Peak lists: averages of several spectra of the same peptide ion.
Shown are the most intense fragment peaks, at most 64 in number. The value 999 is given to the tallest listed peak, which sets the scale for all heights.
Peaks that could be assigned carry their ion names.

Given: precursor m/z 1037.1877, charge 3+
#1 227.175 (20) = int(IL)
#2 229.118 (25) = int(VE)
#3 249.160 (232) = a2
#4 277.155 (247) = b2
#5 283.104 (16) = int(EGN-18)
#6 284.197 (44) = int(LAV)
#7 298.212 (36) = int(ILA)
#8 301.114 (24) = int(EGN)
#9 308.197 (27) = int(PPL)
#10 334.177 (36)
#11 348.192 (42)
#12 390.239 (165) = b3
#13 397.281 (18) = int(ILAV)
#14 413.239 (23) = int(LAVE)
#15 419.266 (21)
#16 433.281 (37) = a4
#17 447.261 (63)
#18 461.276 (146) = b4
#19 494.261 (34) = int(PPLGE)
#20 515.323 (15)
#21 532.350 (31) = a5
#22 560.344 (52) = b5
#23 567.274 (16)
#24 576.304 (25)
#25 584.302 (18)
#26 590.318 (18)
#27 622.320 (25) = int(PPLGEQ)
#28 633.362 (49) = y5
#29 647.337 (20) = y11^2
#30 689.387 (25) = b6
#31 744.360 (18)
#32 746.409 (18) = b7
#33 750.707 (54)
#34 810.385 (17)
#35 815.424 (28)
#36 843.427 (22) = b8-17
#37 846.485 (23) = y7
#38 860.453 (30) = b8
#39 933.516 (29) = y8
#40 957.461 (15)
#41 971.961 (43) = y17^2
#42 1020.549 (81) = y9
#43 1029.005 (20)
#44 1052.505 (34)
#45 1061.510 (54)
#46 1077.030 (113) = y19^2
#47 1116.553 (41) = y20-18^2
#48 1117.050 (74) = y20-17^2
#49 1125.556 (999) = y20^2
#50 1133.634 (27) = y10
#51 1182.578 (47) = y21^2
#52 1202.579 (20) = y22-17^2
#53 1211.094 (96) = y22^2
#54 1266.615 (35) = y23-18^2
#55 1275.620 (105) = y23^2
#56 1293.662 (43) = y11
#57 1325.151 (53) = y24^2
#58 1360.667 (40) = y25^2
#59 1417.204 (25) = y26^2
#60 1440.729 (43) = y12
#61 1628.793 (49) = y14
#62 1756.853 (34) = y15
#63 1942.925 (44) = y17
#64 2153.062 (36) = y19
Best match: YILAVEGNPPLGEQGMFC(cam)ISSGRPFIEK (99%)
Modified residues: carbamidomethylation on C18; Chemical formula: C140H217N35O41S2; Theoretical neutral mass: 3108.5413 Da; Explained intensity: 88%; Bonds covered: 18 of 27; Protein's organism: Escherichia coli

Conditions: Taxon: Escherichia coli. These are HCD spectra.